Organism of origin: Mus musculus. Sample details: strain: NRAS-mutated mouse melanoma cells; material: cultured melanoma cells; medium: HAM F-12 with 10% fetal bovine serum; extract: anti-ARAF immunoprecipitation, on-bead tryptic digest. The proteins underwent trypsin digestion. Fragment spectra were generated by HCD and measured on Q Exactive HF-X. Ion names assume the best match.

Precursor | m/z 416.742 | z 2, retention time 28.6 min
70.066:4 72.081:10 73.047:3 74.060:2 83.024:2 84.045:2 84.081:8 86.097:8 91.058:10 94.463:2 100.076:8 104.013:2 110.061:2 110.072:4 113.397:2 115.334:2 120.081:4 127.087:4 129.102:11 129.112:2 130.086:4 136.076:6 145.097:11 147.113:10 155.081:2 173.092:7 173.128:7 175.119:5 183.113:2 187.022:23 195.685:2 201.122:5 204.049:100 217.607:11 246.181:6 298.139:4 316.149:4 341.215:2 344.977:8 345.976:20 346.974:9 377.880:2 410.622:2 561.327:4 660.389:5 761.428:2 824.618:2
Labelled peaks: imm V (72.081); imm T (74.060); imm K-NH3 (84.081); y1-H2O+ (129.102); y1-NH3+ (130.086); a2+ (145.097); y1+ (147.113); b2-H2O+ (155.081); b2+ (173.092); y2+ (246.181); y5+ (561.327); y6+ (660.389); y7+ (761.428)
Interpretation: ATVDTVVK - 0.99
PTMs: none; Molecular formula: C36H65N9O13; Theoretical neutral mass: 831.4702 Da; Backbone bonds with an ion: 5 of 7; Observed mass: 831.469 Da; Stretches of unproven order: D4-V6